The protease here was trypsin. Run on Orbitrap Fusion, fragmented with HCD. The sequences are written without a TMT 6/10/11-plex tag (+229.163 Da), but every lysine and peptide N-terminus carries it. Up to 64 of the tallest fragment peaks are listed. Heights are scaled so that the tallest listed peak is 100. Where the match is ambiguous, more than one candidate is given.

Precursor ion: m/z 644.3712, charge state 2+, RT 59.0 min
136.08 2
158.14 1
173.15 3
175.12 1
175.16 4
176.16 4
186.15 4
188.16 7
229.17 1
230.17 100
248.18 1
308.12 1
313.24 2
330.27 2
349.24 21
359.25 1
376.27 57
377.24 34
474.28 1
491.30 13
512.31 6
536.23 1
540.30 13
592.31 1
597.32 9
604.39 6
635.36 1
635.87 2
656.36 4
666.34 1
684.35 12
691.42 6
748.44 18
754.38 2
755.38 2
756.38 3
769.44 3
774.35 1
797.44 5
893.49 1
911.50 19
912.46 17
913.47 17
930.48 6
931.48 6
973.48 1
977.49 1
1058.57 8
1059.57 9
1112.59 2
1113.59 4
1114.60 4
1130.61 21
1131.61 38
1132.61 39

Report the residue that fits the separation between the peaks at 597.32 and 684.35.
Peak-to-peak difference 87.03; matches serine (S), residue mass 87.03.

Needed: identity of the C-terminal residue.
K, lysine.

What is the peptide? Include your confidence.
  FYGSLDK (near certain)

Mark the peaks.
tag ion (230.17) | y1 (376.27) | b1 (377.24) | a1 (349.24) | y6 (911.50) | y5 (748.44) | b6 M+1 (913.47) | b6 (912.46) | b2 (540.30) | y2 (491.30) | b4 (684.35) | b3 (597.32) | a2 (512.31) | y3 (604.39) | y4 (691.42) | b5 (797.44) | a4 (656.36) | a5 (769.44) | immonium Y (136.08) | internal YGS (308.12) | prec-H2O++ (635.36) | b4-H2O (666.34) | y1-NH3 (359.25) | y2-NH3 (474.28) | y6-H2O (893.49)